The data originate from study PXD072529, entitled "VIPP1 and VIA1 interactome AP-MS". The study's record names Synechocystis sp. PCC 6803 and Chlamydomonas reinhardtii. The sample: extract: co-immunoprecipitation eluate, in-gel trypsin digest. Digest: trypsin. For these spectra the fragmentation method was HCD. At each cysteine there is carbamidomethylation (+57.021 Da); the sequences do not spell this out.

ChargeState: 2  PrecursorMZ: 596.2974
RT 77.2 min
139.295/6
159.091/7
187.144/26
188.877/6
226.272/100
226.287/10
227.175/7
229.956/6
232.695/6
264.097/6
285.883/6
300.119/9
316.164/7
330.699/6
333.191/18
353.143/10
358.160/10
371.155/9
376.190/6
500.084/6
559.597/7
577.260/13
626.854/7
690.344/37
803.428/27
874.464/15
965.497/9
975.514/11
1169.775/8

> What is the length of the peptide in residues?
A total of 10 residues.

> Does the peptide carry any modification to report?
Modifications to report: none.

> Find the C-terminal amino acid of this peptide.
Lysine (K)

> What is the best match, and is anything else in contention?
- ESTALLDEWK (prob. 99%)

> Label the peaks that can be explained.
Imm-W 159.09
b3-H2O 300.12
y2-NH3 316.16
y2 333.19
int. LDE 358.16
b4-H2O 371.16
y4 577.26
y5 690.34
y6 803.43
y7 874.46
y8 975.51